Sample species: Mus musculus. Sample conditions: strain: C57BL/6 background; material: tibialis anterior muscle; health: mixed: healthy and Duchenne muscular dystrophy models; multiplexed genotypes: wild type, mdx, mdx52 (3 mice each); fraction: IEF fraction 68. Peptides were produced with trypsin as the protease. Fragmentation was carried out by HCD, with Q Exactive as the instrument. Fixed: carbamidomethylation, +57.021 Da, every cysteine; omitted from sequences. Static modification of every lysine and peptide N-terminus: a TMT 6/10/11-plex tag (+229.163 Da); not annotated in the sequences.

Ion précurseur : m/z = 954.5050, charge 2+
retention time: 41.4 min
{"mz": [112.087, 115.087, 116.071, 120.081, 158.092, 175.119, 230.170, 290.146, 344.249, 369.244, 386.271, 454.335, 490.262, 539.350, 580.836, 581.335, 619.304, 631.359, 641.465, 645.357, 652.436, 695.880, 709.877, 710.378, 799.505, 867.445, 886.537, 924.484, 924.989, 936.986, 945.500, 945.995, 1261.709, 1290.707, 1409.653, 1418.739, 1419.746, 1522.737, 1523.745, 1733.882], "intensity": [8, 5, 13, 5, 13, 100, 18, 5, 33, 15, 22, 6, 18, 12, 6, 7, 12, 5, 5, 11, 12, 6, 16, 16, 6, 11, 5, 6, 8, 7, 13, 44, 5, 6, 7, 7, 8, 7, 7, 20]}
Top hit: RIGIFSE[+14.0157]NEEVTDR
ID confidence: 0.80
Alternatives: RIGIFSENE[+14.0157]EVTDR 0.05
Positional isomers that this scan does not fully resolve.
Protein match: Sarcoplasmic/endoplasmic reticulum calcium ATPase 1 (Atp2a1, Q8R429)
Residues: 638-651
Organism: Mus musculus
Matched peaks (top candidate): imm R-NH3 (112.087), imm F (120.081), y1-NH3 (158.092), y1 (175.119), whole tag (230.170), y2 (290.146), b1 (386.271), y4 (490.262), b3-NH3 (539.350), b8++ (580.836), b8++ iso1 (581.335), y5 (619.304), b9++ (645.357), b4-NH3 (652.436), b10++ (709.877), b10++ iso1 (710.378), b5-NH3 (799.505), b13++ (867.445), b6-NH3 (886.537), precursor-H2O++ (945.500), precursor-NH3++ (945.995), y12 (1409.653), b10 (1418.739), b10 iso1 (1419.746), y13 (1522.737), y13 iso1 (1523.745), b13 (1733.882)